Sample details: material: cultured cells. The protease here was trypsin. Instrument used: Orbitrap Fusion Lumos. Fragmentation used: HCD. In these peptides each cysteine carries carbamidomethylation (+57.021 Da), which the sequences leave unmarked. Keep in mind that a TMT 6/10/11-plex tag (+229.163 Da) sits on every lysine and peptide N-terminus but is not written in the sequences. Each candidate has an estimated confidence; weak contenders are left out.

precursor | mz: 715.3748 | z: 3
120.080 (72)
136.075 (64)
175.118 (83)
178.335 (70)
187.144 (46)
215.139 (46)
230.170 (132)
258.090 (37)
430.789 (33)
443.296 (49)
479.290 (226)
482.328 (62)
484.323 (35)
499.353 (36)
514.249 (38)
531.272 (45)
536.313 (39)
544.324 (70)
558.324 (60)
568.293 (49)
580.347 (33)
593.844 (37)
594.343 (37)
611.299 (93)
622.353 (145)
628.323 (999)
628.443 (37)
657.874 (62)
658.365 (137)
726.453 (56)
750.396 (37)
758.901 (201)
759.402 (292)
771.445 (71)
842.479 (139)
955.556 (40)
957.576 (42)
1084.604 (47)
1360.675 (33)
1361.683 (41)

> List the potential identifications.
1. LRPFVDGTAGASDPPCVR (0.99)

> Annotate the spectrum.
120.080 = imm. F, 175.118 = y1, 230.170 = cleaved tag, 258.090 = internal PC, 479.290 = b6(2+), 482.328 = b2-17, 499.353 = b2, 514.249 = y4-17, 531.272 = y4, 558.324 = b8(2+), 593.844 = b9(2+), 594.343 = b9(2+)+i, 611.299 = y5-17, 622.353 = b10(2+), 628.323 = y5, 657.874 = b11(2+), 726.453 = b4-17, 750.396 = b13-17(2+), 758.901 = b13(2+), 759.402 = b13(2+)+i, 957.576 = b6

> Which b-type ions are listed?
b2, b6, b8, b9, b10, b11 and b13.

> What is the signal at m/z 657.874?
m/z 657.874 is labelled b11(2+), which refers to the first 11 residues (LRPFVDGTAGA), charge 2+.